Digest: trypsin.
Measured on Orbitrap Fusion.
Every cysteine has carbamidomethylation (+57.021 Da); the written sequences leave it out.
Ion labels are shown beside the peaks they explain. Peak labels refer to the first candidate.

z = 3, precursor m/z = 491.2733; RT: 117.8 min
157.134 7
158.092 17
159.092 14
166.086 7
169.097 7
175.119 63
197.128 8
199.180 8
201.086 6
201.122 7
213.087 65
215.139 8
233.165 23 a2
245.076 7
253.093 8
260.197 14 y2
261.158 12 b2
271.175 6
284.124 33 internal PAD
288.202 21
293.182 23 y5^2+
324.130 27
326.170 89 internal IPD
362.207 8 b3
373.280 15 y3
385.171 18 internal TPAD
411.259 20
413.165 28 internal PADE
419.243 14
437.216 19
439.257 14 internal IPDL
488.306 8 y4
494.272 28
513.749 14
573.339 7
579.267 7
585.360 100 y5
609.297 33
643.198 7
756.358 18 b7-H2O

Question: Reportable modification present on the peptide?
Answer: None to report.

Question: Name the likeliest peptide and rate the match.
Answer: LFTPADEIPDLIK
Probability correct: 0.99

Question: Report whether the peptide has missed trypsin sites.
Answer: No missed sites.

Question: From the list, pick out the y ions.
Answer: y2, y3, y4 and y5.

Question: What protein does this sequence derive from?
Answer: Penicillin-binding protein 1A (mrca, Q5LQA6, Ruegeria pomeroyi), residues 72 to 84.

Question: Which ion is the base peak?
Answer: The peak at m/z 585.360 is y5: the last 5 residues (PDLIK), charge 1+.